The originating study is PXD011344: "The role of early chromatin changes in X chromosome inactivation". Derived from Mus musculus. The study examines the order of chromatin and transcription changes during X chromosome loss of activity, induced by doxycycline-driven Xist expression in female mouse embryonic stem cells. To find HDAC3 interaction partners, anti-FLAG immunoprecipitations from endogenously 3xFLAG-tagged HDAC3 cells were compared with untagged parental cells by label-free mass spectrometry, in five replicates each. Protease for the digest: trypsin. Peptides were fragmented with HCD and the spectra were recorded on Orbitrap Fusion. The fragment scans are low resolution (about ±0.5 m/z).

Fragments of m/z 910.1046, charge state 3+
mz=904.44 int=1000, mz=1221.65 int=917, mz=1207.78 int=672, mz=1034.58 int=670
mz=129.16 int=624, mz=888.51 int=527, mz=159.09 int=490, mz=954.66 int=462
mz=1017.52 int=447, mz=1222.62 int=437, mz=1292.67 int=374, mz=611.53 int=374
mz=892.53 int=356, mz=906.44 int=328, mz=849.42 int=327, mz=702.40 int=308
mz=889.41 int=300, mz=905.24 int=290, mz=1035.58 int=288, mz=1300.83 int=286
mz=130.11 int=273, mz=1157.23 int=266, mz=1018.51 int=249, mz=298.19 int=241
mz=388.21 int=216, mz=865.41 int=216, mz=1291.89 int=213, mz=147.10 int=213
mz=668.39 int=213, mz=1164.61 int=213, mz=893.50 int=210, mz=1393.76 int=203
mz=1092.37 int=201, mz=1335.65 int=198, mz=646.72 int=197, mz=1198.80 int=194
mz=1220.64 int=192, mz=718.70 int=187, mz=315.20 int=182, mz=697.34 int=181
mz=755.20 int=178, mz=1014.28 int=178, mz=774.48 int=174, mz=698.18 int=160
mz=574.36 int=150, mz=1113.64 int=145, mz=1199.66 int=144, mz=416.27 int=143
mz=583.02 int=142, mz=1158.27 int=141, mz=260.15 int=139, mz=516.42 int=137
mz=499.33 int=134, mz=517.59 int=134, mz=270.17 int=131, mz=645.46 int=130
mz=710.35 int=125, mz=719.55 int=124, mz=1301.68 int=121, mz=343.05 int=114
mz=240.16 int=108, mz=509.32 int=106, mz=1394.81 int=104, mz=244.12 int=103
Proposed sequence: KWTGTQFGQWDTAGFENEEQKLK
Reliability: firm, 99%
Molecular formula: C123H178N32O39
Monoisotopic mass: 2727.2929 Da
Mass error: -0.3 ppm
Cleavages seen: 20 of 22
Protein match: Lysine-rich nucleolar protein 1 (Knop1, Q9Z2Q2)
Organism: Mus musculus
Observed mass: 2727.292 Da
Order not fixed by the main ion series: G4-T5, Q20-K21
Peak assignments:
m/z 129.16: y1-H2O
m/z 147.10: y1
m/z 159.09: imm W
m/z 260.15: y2
m/z 298.19: b2-NH3
m/z 315.20: b2
m/z 388.21: y3 or a3
m/z 416.27: b3
m/z 499.33: y4-NH3
m/z 516.42: y4
m/z 574.36: b5
m/z 583.02: y9^2+
m/z 611.53: y10^2+
m/z 645.46: y5
m/z 646.72: y11^2+
m/z 668.39: b11^2+
m/z 697.34: y12^2+
m/z 702.40: b6
m/z 755.20: y13^2+
m/z 774.48: y6
m/z 849.42: b7
m/z 888.51: y7
m/z 889.41: y7 isotope
m/z 904.44: precursor-H2O^3+
m/z 906.44: b8
m/z 1014.28: y17^2+
m/z 1017.52: y8
m/z 1018.51: y8 isotope
m/z 1034.58: b9
m/z 1035.58: b9 isotope
m/z 1157.23: y20^2+
m/z 1164.61: y9
m/z 1198.80: y21-H2O^2+
m/z 1207.78: y21^2+
m/z 1220.64: b10
m/z 1221.65: y10
m/z 1222.62: y10 isotope
m/z 1291.89: b22^2+ or y22-H2O^2+
m/z 1292.67: y11
m/z 1300.83: y22^2+
m/z 1335.65: b11
m/z 1393.76: y12
m/z 1394.81: y12 isotope